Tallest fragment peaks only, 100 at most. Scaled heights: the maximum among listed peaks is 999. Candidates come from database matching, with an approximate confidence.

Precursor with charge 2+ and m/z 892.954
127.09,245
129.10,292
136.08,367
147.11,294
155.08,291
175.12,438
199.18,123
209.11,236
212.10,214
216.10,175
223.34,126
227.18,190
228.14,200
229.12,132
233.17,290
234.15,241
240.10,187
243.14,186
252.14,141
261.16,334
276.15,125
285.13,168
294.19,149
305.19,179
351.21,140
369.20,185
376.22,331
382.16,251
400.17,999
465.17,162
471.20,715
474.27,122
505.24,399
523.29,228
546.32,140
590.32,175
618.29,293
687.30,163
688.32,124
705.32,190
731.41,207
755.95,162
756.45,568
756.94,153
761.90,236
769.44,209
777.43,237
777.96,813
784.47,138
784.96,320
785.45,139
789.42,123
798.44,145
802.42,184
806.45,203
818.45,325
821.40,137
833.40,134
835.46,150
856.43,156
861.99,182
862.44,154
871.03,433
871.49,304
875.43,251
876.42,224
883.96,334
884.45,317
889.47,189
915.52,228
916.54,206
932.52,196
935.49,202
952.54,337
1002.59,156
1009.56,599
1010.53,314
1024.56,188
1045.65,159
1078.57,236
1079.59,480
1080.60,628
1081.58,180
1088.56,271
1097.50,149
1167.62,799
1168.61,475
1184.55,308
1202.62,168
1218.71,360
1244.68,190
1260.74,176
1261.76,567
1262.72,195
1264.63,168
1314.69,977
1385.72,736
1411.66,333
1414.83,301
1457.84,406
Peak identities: y1+ at 175.12, y6+ at 798.44, y8+ at 952.54, y9+ at 1009.56, y10+ at 1080.60, y11+ at 1167.62, y12+ at 1314.69, y13+ at 1385.72, y14++ at 761.90, b3+ at 400.17, b4+ at 471.20, y8-NH3+ at 935.49, b3-H2O+ at 382.16, b6-H2O+ at 687.30, p-NH3++ at 884.45, internal GPG at 212.10, internal SAG at 216.10, immonium Y at 136.08
Peptide matches:
1. DFHAFSAGPGLFSYIR	confident
Mods: none; Elemental formula: C85H117N21O22; Calculated monoisotopic mass: 1783.8682 Da; Share of listed intensity explained: 30%; Bond coverage: 9 of 15; Protein: Amino acid transporter heavy chain SLC3A2 (SLC3A2, P08195); Measured neutral mass: 1783.893 Da; Peptide ends: one end was not made by the enzyme; Residues whose order the peaks leave open: D1-F2, P9-G10, L11-I15

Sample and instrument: Sample species: Homo sapiens. Urea lysis, FASP trypsin digestion; nanoLC (EASY nLC 1200, 30 cm C18, 150 min gradient) on Q Exactive HF-X, data-dependent acquisition, HCD top 60. The proteins underwent trypsin digestion. Frag. method: HCD.